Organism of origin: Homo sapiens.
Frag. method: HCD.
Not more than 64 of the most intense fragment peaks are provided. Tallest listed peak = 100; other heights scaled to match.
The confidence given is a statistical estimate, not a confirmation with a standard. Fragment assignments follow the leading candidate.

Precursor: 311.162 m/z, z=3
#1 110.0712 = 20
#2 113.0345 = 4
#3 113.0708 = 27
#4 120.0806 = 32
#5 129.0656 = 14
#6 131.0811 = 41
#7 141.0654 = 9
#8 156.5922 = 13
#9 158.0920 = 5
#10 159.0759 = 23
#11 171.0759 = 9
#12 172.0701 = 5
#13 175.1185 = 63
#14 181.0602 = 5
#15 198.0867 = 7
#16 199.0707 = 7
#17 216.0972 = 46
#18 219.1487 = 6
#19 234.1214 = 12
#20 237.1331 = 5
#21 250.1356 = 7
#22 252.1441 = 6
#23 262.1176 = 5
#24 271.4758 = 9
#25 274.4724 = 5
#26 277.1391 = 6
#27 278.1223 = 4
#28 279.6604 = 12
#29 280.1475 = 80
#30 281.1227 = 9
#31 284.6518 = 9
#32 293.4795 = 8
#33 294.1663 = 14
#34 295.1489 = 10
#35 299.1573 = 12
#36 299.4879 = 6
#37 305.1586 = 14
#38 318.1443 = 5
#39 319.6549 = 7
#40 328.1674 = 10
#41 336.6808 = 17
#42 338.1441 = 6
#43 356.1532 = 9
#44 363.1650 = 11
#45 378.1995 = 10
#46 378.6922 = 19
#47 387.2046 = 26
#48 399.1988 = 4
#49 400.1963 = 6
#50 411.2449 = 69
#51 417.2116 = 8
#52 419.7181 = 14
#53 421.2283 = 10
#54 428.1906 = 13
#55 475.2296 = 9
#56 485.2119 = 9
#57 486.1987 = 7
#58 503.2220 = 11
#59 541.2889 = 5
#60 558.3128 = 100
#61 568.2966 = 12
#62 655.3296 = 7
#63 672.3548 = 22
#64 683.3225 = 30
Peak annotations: {"H immonium": 110.07, "F immonium": 120.08, "a2": 131.08, "b2-H2O": 141.07, "y2^2": 156.59, "y1-NH3": 158.09, "b2": 159.08, "y1": 175.12, "int(TN-H2O)": 198.09, "int(TN)": 216.10, "int(NF-CO)": 234.12, "int(VH)": 237.13, "int(NF)": 262.12, "y4^2": 279.66, "y2-H2O": 294.17, "y2-NH3": 295.15, "prec-H2O^3": 305.16, "y5-NH3^2": 328.17, "y5^2": 336.68, "b4-H2O": 356.15, "int(TNF)": 363.17, "y6-H2O^2": 378.20, "y6-NH3^2": 378.69, "y6^2": 387.20, "y3": 411.24, "b5-H2O": 503.22, "y4-NH3": 541.29, "y4": 558.31, "y5-NH3": 655.33, "y5": 672.35}
Leading candidate: GTTNFVHR
Reliability: firm, 99%
Competing matches: none close
Theoretical neutral mass: 930.4672 Da | Matched intensity: 63% | Bonds covered: 6 of 7 | Species: Homo sapiens | Precursor neutral mass: 930.464 Da | Residues the ladder does not order: G1-T2